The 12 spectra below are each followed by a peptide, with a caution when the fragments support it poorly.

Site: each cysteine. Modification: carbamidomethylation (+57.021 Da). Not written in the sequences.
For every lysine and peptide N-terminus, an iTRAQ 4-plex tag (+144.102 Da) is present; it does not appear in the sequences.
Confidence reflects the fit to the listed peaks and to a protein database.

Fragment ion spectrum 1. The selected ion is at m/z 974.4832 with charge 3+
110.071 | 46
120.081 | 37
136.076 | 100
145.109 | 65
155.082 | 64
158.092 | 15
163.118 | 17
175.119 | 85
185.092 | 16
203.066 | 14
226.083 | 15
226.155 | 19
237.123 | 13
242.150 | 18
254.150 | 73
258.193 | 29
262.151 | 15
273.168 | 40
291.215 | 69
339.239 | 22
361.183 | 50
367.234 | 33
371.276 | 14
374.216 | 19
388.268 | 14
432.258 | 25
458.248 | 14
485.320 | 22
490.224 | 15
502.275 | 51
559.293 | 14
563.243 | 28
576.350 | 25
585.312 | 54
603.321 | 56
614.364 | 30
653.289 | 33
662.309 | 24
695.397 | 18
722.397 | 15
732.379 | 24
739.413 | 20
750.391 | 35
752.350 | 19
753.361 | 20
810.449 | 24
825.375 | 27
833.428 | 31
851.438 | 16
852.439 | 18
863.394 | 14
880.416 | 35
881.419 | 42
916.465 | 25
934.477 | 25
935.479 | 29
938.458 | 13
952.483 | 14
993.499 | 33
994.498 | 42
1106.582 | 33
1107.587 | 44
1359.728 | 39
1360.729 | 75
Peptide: ESSDVYLHLNPSHFDIMLTETGK
Confidence in the match: 0.65
Lower-ranked matches: LLRGPESCSLGCAQATQCALCLRR, probability 0.10; something else, probability 0.25
Different peptides fit this precursor.
Identified fragments (top candidate): {"291.22": "y1", "361.18": "b2", "563.24": "b4", "662.31": "b5", "825.38": "b6", "938.46": "b7", "432.26": "y3-NH3", "110.07": "imm. H", "120.08": "imm. F", "136.08": "imm. Y", "145.11": "intact tag"}

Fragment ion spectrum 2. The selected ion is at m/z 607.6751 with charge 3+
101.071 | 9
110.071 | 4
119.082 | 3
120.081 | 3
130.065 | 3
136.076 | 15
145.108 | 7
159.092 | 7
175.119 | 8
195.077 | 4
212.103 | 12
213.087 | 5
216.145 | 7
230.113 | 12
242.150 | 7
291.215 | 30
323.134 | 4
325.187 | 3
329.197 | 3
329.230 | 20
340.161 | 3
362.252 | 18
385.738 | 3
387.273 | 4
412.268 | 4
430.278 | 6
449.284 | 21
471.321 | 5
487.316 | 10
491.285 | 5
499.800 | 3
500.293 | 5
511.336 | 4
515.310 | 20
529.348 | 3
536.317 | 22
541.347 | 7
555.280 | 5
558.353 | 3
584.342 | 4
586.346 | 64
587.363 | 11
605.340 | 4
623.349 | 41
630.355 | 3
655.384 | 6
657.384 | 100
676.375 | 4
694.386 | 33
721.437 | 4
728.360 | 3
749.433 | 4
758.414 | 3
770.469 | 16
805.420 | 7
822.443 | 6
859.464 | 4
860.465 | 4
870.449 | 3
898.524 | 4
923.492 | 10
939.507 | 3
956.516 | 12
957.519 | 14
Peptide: AIWAALQTQASSSAK
Confidence in the match: 0.99
Lower-ranked matches: none
Bond coverage: 14 of 14 | Species: Mus musculus
Identified fragments: {"291.22": "y1", "362.25": "y2", "449.28": "y3", "536.32": "y4", "623.35": "y5", "694.39": "y6", "822.44": "y7", "923.49": "y8", "216.15": "b1", "329.23": "b2", "515.31": "b3", "586.35": "b4", "657.38": "b5", "770.47": "b6", "898.52": "b7", "605.34": "y5-H2O", "676.38": "y6-H2O", "805.42": "y7-NH3", "487.32": "a3", "558.35": "a4", "212.10": "int QT-H2O", "230.11": "int QT", "242.15": "int LQ", "101.07": "imm. Q", "159.09": "imm. W", "145.11": "intact tag"}

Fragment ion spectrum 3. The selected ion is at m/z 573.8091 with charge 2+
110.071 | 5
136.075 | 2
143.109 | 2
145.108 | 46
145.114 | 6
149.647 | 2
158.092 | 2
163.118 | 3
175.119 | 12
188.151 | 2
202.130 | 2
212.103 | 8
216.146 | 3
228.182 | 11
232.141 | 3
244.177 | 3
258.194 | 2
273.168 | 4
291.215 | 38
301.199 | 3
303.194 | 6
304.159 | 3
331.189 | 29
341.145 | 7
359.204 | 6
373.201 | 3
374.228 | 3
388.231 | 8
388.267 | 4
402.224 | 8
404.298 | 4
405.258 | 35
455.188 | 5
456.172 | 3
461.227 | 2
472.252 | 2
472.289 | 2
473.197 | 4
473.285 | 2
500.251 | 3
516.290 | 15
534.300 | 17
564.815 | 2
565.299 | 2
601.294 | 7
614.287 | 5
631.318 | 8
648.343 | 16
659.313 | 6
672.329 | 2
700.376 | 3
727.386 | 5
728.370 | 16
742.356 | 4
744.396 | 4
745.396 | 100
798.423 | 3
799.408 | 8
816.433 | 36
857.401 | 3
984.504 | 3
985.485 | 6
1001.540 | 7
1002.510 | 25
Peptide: WAPNENK
Confidence in the match: 0.99
Lower-ranked matches: none
Bond coverage: 6 of 6 | Species: Mus musculus
Identified fragments: {"291.22": "y1", "405.26": "y2", "534.30": "y3", "648.34": "y4", "745.40": "y5", "373.20": "y5++", "816.43": "y6", "331.19": "b1", "402.22": "b2", "388.23": "y2-NH3", "516.29": "y3-H2O", "631.32": "y4-NH3", "727.39": "y5-H2O", "728.37": "y5-NH3", "798.42": "y6-H2O", "799.41": "y6-NH3", "303.19": "a1", "374.23": "a2", "565.30": "precursor-NH3++", "212.10": "int PN", "341.15": "int PNE", "455.19": "int PNEN", "145.11": "intact tag"}

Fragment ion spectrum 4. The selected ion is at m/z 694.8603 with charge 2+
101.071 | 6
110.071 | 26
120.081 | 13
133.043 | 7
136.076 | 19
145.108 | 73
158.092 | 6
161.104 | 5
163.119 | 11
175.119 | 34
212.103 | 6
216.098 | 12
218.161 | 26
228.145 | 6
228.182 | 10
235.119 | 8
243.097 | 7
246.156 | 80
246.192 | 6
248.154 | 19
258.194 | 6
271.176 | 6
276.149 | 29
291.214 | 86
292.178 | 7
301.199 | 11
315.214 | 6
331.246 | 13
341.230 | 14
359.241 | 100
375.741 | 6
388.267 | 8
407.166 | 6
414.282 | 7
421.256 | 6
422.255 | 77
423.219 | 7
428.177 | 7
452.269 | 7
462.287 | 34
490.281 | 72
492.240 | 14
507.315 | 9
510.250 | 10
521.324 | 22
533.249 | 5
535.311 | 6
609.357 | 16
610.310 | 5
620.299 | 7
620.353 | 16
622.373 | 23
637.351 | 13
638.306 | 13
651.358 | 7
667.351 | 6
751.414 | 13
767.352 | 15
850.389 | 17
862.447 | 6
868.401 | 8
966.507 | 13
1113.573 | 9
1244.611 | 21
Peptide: MFSQETVMK
Confidence in the match: 0.99
Lower-ranked matches: none
Bond coverage: 8 of 8 | Species: Mus musculus
Identified fragments: {"291.21": "y1", "422.26": "y2", "521.32": "y3", "622.37": "y4", "751.41": "y5", "966.51": "y7", "1113.57": "y8", "276.15": "b1", "423.22": "b2", "510.25": "b3", "638.31": "b4", "767.35": "b5", "868.40": "b6", "862.45": "y6-NH3", "492.24": "b3-H2O", "620.30": "b4-H2O", "850.39": "b6-H2O", "248.15": "a1", "610.31": "a4", "101.07": "imm. Q", "120.08": "imm. F", "145.11": "intact tag"}

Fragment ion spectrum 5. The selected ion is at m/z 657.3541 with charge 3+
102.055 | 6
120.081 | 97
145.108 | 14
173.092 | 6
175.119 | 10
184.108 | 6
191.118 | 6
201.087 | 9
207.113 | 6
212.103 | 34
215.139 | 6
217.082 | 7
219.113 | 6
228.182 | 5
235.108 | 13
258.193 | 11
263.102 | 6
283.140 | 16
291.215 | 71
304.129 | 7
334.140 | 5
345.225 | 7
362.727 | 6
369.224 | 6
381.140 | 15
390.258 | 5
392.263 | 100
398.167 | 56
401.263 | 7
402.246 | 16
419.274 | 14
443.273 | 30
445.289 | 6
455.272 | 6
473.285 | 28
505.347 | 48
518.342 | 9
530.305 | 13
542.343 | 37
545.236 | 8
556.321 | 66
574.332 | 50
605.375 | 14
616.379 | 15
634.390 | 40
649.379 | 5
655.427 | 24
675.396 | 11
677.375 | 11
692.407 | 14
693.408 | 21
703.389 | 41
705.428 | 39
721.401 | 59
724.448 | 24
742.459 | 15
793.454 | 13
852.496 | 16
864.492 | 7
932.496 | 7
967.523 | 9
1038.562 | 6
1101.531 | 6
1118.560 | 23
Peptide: LSQTFPNADFAEITK
Confidence in the match: 0.99
Lower-ranked matches: none
Bond coverage: 13 of 14 | Species: Mus musculus
Identified fragments: {"291.22": "y1", "392.26": "y2", "505.35": "y3", "634.39": "y4", "705.43": "y5", "852.50": "y6", "967.52": "y7", "1038.56": "y8", "258.19": "b1", "345.23": "b2", "473.29": "b3", "574.33": "b4", "721.40": "b5", "932.50": "b7", "1118.56": "b9", "616.38": "y4-H2O", "455.27": "b3-H2O", "556.32": "b4-H2O", "703.39": "b5-H2O", "1101.53": "b9-NH3", "445.29": "a3", "693.41": "a5", "173.09": "int AE-CO", "184.11": "int PN-CO", "191.12": "int FA-CO", "201.09": "int AE", "212.10": "int PN", "215.14": "int IT", "219.11": "int FA", "235.11": "int DF-CO", "263.10": "int DF", "283.14": "int PNA", "334.14": "int ADF", "398.17": "int PNAD", "545.24": "int PNADF", "102.06": "imm. E", "120.08": "imm. F", "145.11": "intact tag"}

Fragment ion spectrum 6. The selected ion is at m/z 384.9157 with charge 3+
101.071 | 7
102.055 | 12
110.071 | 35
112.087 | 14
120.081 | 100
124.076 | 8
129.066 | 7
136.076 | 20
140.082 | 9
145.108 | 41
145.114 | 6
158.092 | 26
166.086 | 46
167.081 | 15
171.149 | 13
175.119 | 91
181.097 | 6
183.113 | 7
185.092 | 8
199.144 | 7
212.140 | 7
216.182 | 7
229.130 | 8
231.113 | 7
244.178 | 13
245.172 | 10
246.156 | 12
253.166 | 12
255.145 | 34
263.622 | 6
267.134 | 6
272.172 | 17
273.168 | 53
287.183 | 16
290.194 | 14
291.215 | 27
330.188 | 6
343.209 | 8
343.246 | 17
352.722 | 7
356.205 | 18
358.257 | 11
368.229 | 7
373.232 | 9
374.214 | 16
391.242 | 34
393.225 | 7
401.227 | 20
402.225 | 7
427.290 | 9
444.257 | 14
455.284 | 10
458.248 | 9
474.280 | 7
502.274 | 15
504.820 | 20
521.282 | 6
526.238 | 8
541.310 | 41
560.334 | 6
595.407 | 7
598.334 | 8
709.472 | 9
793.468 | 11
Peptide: VVLRPTAPR
Confidence in the match: 0.99
Lower-ranked matches: none
Bond coverage: 7 of 8 | Species: Mus musculus
Identified fragments: {"175.12": "y1", "272.17": "y2", "343.21": "y3", "444.26": "y4", "541.31": "y5", "455.28": "y8++", "244.18": "b1", "343.25": "b2", "158.09": "y1-NH3", "255.15": "y2-NH3", "793.47": "y7-NH3", "595.41": "b4-NH3", "216.18": "a1", "112.09": "imm. R-NH3", "145.11": "intact tag"}

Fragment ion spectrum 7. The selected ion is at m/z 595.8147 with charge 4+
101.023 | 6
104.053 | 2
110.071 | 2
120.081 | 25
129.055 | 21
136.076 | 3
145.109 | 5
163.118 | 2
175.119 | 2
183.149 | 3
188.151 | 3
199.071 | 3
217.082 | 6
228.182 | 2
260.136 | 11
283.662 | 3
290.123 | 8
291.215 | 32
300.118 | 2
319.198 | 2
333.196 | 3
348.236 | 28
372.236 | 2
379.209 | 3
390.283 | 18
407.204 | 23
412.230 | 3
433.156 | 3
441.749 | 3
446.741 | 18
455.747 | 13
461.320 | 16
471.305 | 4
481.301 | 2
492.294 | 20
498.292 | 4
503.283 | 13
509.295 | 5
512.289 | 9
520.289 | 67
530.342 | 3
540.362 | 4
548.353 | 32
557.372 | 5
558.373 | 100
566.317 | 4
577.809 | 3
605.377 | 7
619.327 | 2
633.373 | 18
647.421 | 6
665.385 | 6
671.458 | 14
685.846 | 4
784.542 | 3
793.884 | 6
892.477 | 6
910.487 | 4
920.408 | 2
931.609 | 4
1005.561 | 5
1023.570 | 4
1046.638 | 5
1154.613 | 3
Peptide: NLHGVTGSLMTDTDFVSAVK
Confidence in the match: 0.99
Lower-ranked matches: none
Bond coverage: 15 of 19 | Species: Mus musculus
Identified fragments: {"291.22": "y1", "390.28": "y2", "461.32": "y3", "548.35": "y4", "647.42": "y5", "372.24": "b2", "509.30": "b3", "566.32": "b4", "283.66": "b4++", "665.39": "b5", "333.20": "b5++", "412.23": "b7++", "910.49": "b8", "455.75": "b8++", "1023.57": "b9", "512.29": "b9++", "1154.61": "b10", "577.81": "b10++", "685.85": "b12++", "793.88": "b14++", "530.34": "y4-H2O", "892.48": "b8-H2O", "446.74": "b8-H2O++", "1005.56": "b9-H2O", "503.28": "b9-H2O++", "619.33": "b11-H2O++", "481.30": "a3", "433.16": "int TDTD", "104.05": "imm. M", "110.07": "imm. H", "120.08": "imm. F", "145.11": "intact tag"}

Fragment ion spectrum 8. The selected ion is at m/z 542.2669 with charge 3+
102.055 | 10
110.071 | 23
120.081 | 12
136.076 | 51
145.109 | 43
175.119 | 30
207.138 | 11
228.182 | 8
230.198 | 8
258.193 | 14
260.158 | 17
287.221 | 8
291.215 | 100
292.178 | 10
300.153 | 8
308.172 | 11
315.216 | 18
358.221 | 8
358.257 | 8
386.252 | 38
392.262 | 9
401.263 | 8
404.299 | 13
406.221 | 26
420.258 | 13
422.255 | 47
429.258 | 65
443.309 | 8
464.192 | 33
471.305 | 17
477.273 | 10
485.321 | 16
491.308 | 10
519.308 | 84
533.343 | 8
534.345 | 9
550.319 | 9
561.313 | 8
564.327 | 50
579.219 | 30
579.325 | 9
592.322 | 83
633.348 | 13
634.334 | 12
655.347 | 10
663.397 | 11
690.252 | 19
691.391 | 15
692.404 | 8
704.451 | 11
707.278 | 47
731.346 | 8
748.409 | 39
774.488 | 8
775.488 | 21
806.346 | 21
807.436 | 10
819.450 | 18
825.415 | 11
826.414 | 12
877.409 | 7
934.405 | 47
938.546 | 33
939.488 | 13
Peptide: LGNYVGAVQDCER
Confidence in the match: 0.99
Lower-ranked matches: none
Bond coverage: 11 of 12 | Species: Mus musculus
Identified fragments: {"175.12": "y1", "464.19": "y3", "579.22": "y4", "707.28": "y5", "806.35": "y6", "934.41": "y8", "258.19": "b1", "315.22": "b2", "429.26": "b3", "592.32": "b4", "691.39": "b5", "748.41": "b6", "819.45": "b7", "690.25": "y5-NH3", "230.20": "a1", "287.22": "a2", "401.26": "a3", "564.33": "a4", "663.40": "a5", "102.06": "imm. E", "136.08": "imm. Y", "145.11": "intact tag"}

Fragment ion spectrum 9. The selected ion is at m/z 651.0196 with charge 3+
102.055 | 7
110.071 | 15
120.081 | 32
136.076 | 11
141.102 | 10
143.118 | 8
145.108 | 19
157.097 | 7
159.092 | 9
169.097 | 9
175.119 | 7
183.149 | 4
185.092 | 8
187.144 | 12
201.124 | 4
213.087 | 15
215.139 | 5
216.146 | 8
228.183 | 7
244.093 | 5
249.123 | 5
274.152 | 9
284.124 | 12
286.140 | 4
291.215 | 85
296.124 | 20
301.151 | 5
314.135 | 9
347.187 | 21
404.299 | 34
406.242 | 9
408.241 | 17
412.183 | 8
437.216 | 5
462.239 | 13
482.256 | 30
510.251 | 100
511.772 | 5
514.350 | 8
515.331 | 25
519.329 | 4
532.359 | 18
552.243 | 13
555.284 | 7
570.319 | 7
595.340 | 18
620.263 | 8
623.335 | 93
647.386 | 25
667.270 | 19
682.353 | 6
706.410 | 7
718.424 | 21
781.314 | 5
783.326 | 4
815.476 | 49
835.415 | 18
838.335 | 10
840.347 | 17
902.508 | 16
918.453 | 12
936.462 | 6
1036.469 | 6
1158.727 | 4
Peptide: AMYLPDTLSPADQLK
Confidence in the match: 0.99
Lower-ranked matches: none
Bond coverage: 13 of 14 | Species: Mus musculus
Identified fragments: {"291.22": "y1", "404.30": "y2", "532.36": "y3", "647.39": "y4", "718.42": "y5", "815.48": "y6", "408.24": "y6++", "902.51": "y7", "216.15": "b1", "347.19": "b2", "510.25": "b3", "623.34": "b4", "835.42": "b6", "936.46": "b7", "514.35": "y3-H2O", "515.33": "y3-NH3", "918.45": "b7-H2O", "482.26": "a3", "595.34": "a4", "141.10": "int PA-CO", "157.10": "int SP-CO", "169.10": "int PA", "185.09": "int SP", "187.14": "int TL-CO", "201.12": "int LS", "213.09": "int PD", "215.14": "int TL", "244.09": "int DQ", "284.12": "int PAD", "296.12": "int PDT-H2O", "314.14": "int PDT", "412.18": "int PADQ", "136.08": "imm. Y", "145.11": "intact tag"}

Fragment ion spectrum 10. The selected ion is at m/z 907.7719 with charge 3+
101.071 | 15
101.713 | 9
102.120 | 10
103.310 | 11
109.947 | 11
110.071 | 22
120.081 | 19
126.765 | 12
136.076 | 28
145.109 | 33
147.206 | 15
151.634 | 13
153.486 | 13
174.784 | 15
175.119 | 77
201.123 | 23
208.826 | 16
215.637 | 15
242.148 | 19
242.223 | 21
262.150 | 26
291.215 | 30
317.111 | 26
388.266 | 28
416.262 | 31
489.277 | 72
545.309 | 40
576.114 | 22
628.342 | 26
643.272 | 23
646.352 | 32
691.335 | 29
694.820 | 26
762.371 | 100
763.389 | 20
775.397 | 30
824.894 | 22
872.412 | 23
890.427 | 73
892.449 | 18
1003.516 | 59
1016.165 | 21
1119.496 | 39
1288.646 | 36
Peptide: LASETEDNDNSLGDILQASDNLSR
Confidence in the match: 0.99
Lower-ranked matches: none
Bond coverage: 13 of 23 | Species: Mus musculus
Identified fragments: {"175.12": "y1", "262.15": "y2", "489.28": "y4", "691.34": "y6", "762.37": "y7", "1003.52": "y9", "1288.65": "y12", "416.26": "b3", "545.31": "b4", "646.35": "b5", "775.40": "b6", "890.43": "b7", "1119.50": "b9", "628.34": "b5-H2O", "872.41": "b7-H2O", "388.27": "a3", "201.12": "int SL", "242.15": "int LQ", "317.11": "int DNS", "101.07": "imm. Q", "145.11": "intact tag"}

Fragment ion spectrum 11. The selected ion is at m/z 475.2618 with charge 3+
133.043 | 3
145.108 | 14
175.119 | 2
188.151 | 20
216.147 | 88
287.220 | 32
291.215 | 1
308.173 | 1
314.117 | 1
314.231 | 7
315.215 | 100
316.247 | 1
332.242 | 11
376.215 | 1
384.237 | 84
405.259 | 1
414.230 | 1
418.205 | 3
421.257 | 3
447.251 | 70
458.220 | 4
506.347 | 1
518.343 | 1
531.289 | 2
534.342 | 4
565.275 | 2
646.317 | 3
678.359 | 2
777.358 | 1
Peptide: YLLLMDLQDR
Confidence in the match: 0.90
Lower-ranked matches: none
Bond coverage: 8 of 9 | Species: Mus musculus
Identified fragments: {"175.12": "y1", "418.21": "y3", "531.29": "y4", "646.32": "y5", "777.36": "y6", "308.17": "b1", "421.26": "b2", "534.34": "b3", "506.35": "a3", "145.11": "intact tag"}

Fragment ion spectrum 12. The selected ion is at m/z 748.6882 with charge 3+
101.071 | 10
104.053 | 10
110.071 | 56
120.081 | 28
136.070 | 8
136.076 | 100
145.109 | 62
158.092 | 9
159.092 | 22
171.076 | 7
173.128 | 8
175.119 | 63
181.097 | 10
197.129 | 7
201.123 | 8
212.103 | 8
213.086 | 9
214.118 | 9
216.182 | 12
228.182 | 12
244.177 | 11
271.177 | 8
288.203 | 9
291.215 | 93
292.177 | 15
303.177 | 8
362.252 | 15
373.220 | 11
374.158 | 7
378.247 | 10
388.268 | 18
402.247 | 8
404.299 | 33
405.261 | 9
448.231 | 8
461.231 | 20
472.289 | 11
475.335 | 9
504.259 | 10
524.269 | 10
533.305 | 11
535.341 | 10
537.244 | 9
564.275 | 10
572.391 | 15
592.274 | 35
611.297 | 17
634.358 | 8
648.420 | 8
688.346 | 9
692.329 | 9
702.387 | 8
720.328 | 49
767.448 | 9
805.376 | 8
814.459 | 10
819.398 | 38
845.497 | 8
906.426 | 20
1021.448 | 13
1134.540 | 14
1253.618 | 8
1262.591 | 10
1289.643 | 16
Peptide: VCGMQVYQLDTGHYLCR
Confidence in the match: 0.98
Lower-ranked matches: none
Bond coverage: 13 of 16 | Species: Mus musculus
Identified fragments: {"175.12": "y1", "448.23": "y3", "611.30": "y4", "805.38": "y6", "906.43": "y7", "1021.45": "y8", "1134.54": "y9", "1262.59": "y10", "244.18": "b1", "461.23": "b3", "592.27": "b4", "720.33": "b5", "819.40": "b6", "158.09": "y1-NH3", "216.18": "a1", "564.28": "a4", "692.33": "a5", "101.07": "imm. Q", "104.05": "imm. M", "110.07": "imm. H", "136.08": "imm. Y", "145.11": "intact tag"}

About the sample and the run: Derived from Mus musculus. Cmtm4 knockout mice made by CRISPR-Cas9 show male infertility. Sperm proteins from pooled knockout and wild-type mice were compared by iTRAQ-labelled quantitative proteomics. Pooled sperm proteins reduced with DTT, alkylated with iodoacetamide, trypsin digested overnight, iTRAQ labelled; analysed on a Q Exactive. Conditions of this sample: material: sperm; itraq mix: Cmtm4 knockout and wild type. Digested with trypsin. Note that the instrument was Q Exactive.